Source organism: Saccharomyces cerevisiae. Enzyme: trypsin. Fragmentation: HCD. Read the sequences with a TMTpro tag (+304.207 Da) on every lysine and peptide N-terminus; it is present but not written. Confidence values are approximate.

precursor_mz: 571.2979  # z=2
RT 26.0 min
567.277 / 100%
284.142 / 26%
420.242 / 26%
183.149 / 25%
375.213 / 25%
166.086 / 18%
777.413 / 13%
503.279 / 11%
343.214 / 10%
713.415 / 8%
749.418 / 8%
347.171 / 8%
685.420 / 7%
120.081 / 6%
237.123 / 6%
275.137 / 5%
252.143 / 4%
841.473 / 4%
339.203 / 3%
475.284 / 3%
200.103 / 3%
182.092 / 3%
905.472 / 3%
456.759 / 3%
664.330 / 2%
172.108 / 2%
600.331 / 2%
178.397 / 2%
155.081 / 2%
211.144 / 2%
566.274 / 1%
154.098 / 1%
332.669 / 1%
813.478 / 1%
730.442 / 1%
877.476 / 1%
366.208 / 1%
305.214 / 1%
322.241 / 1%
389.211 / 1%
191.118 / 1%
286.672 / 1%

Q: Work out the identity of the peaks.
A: 120.081 [F immonium], 166.086 [y1], 172.108 [internal-QA-CO], 183.149 [internal-PI-CO], 200.103 [internal-QA], 211.144 [internal-PI], 237.123 [y2], 305.214 [tag ion], 339.203 [internal-PIQ], 347.171 [y3-H2O], 420.242 [b1], 503.279 [b2-CH4SO], 567.277 [b2], 600.331 [b3-CH4SO], 664.330 [b3], 713.415 [b4-CH4SO], 749.418 [a4], 777.413 [b4], 841.473 [b5-CH4SO], 877.476 [a5], 905.472 [b5]

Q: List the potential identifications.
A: DM(+15.99)PIQAF
Certainty: firm, 99%

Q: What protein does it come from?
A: Beta-casein (CSN2, P02666, Bos taurus), residues 199 to 205.